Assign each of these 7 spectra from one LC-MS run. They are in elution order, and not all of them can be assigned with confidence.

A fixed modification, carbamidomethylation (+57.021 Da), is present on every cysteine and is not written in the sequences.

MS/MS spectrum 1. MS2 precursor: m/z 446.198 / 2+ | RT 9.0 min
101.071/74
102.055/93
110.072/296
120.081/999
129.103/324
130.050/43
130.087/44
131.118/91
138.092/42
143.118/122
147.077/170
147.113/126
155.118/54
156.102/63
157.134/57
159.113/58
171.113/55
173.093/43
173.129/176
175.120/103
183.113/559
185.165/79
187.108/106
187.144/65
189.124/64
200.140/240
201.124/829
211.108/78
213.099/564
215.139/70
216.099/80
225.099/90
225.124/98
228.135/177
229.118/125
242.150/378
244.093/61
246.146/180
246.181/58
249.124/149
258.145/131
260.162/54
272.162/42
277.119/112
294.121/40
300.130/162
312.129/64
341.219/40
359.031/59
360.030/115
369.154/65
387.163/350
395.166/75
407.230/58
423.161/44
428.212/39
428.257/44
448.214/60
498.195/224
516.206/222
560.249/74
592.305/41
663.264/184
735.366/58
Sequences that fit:
#1 EVFESSHG, near certain, 99%
PTMs: none | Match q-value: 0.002 | From protein: D-3-phosphoglycerate dehydrogenase 1, chloroplastic (PGDH1, O49485) | Species: Arabidopsis thaliana | Cleavage: one end was not made by the enzyme
Annotation:
  213.099 y2
  300.130 y3
  387.163 y4
  516.206 y5
  229.118 b2
  369.154 y4-H2O
  498.195 y5-H2O
  211.108 b2-H2O
  102.055 a1
  201.124 a2
  225.099 internal SH
  249.124 internal FE-CO
  277.119 internal FE
  294.121 internal SSH-H2O
  312.129 internal SSH
  110.072 immonium H
  120.081 immonium F

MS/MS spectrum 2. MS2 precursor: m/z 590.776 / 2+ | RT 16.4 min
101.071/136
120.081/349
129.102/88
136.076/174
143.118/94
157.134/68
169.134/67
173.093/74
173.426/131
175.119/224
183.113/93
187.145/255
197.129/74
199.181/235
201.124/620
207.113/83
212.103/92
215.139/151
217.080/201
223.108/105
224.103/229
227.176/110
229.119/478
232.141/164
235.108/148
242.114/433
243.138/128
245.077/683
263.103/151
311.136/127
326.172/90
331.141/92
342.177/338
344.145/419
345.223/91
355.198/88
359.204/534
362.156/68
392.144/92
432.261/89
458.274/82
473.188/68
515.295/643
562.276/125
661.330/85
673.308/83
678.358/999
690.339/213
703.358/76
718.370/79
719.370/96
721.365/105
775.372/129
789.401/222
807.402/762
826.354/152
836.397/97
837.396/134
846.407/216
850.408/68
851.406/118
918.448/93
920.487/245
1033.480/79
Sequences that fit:
#1 FDEVQCGLGR, near certain, 98%
PTMs: only the fixed ones | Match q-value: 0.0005 | Cleavage: one end was not made by the enzyme
Annotation:
  175.119 y1
  232.141 y2
  345.223 y3
  562.276 y5
  690.339 y6
  789.401 y7
  918.448 y8
  1033.480 y9
  263.103 b2
  392.144 b3
  673.308 y6-NH3
  235.108 a2
  101.071 immonium Q
  120.081 immonium F

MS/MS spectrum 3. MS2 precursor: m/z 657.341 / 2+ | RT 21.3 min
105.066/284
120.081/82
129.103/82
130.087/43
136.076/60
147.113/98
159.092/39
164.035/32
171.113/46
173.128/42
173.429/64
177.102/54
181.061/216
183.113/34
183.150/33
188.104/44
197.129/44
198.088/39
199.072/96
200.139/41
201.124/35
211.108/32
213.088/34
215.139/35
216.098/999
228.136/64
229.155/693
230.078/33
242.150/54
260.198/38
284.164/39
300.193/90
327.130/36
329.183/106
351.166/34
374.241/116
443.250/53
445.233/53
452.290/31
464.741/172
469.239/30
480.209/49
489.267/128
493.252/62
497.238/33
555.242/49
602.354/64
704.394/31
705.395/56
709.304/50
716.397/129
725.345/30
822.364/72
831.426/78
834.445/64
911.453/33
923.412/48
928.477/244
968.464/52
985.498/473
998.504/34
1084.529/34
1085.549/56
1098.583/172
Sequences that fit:
#1 SQLGPDNLDNLK, near certain, 99%
PTMs: none | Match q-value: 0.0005 | From protein: Nascent polypeptide-associated complex subunit beta (At1g73230, Q9CAT7) | Species: Arabidopsis thaliana | Cleavage: one end was not made by the enzyme
Annotation:
  147.113 y1
  260.198 y2
  374.241 y3
  489.267 y4
  602.354 y5
  716.397 y6
  831.426 y7
  928.477 y8
  464.741 y8 2+
  985.498 y9
  493.252 y9 2+
  1098.583 y10
  216.098 b2
  329.183 b3
  129.103 y1-H2O
  130.087 y1-NH3
  911.453 y8-NH3
  968.464 y9-NH3
  198.088 b2-H2O
  199.072 b2-NH3
  923.412 b9-NH3
  188.104 a2
  171.113 internal LG
  200.139 internal NL-CO
  213.088 internal PD
  228.136 internal NL
  230.078 internal DN
  242.150 internal QL
  327.130 internal PDN
  555.242 internal PDNLD

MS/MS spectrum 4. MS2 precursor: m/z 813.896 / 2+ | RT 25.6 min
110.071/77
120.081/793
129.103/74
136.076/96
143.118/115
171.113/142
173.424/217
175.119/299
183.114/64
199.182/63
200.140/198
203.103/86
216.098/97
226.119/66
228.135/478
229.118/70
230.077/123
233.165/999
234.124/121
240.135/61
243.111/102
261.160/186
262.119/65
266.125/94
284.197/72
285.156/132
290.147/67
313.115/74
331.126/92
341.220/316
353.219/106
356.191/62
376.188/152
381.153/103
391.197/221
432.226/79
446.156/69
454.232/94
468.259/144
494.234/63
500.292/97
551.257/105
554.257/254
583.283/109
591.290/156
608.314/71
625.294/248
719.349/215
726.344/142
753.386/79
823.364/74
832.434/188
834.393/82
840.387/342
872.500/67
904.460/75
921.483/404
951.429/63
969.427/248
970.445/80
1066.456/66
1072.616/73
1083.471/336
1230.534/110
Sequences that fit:
#1 FIDNTDPAGIDHQIA, very likely, 90%
PTMs: none | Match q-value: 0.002 | Cleavage: one end was not made by the enzyme
Annotation:
  468.259 y4
  583.283 y5
  753.386 y7
  921.483 y9
  261.160 b2
  376.188 b3
  904.460 y9-NH3
  233.165 a2
  226.119 internal PAG
  313.115 internal DNT-H2O
  331.126 internal DNT
  381.153 internal DHQ
  446.156 internal DNTD
  454.232 internal PAGID
  494.234 internal IDHQ
  591.290 internal PAGIDH
  110.071 immonium H
  120.081 immonium F

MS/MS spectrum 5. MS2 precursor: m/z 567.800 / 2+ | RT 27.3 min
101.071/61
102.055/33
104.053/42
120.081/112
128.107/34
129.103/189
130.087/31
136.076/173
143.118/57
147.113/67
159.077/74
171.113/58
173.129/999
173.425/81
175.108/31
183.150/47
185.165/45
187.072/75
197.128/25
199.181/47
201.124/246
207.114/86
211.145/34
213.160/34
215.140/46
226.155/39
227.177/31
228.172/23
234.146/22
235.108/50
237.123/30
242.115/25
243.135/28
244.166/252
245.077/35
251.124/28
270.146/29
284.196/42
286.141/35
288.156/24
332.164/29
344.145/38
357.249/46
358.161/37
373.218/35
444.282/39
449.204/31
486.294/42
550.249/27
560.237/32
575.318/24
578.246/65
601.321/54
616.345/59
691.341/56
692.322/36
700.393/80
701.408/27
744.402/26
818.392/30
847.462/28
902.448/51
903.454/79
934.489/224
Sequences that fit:
#1 SLLMDMVLGGV, toss-up, 60%
#2 TPTDM[+15.9949]KSIPK isolated at M+1, long shot, 5%
Different peptides fit this precursor.
Annotation, taking the likeliest candidate:
  175.108 y2
  444.282 y5
  575.318 y6
  934.489 y9
  201.124 b2
  903.454 b8
  173.129 a2
  104.053 immonium M

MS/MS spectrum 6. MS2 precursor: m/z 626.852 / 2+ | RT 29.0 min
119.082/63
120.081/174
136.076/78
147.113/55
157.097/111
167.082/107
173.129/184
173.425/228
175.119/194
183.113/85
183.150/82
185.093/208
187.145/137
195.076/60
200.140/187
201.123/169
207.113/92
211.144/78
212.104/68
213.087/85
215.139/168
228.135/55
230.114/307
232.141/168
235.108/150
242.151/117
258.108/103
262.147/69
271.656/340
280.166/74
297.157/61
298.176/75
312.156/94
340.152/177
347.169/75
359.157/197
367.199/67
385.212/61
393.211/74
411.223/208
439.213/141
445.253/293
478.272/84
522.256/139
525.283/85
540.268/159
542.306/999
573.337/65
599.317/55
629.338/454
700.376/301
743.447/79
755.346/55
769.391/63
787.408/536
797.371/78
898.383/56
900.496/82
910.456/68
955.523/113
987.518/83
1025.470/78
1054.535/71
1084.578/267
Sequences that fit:
#1 LPSPDGILIN[+0.9840]GR, very likely, 85%
PTMs: deamidation on N10 | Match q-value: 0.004
Annotation:
  175.119 y1
  232.141 y2
  347.169 y3
  573.337 y5
  743.447 y7
  955.523 y9
  478.272 y9 2+
  211.144 b2
  298.176 b3
  280.166 b3-H2O
  183.150 a2

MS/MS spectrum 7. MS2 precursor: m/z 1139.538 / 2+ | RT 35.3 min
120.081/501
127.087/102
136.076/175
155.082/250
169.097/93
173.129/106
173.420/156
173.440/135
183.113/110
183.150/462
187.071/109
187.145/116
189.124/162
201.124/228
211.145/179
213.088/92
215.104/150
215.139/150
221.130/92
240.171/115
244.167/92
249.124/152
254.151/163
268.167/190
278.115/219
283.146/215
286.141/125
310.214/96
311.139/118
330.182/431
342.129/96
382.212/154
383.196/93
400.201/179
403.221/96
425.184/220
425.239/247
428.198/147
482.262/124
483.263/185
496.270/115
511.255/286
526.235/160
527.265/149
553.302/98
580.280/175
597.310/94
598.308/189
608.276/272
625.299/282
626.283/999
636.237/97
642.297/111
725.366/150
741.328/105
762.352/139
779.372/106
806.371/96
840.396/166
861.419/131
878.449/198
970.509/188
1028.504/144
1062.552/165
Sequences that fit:
#1 VTFYNPGVQEDPTCGPIVDAV, very likely, 90%
PTMs: only the fixed ones | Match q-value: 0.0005 | Cleavage: one end was not made by the enzyme
Annotation:
  189.124 y2
  403.221 y4
  1028.504 y10
  201.124 b2
  511.255 b4
  625.299 b5
  779.372 b7
  878.449 b8
  286.141 y3-H2O
  183.113 b2-H2O
  330.182 b3-H2O
  608.276 b5-NH3
  762.352 b7-NH3
  861.419 b8-NH3
  173.129 a2
  483.263 a4
  254.151 internal PGV
  268.167 internal GPI
  310.214 internal PIV
  342.129 internal EDP
  382.212 internal PGVQ
  425.184 internal FYN
  425.239 internal PIVD
  428.198 internal CGPI
  626.283 internal PGVQED
  120.081 immonium F
  136.076 immonium Y

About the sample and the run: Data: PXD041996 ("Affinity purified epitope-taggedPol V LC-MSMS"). The sample comes from Arabidopsis thaliana. The protease used was trypsin. Spectra were acquired by HCD fragmentation; the instrument was Q Exactive.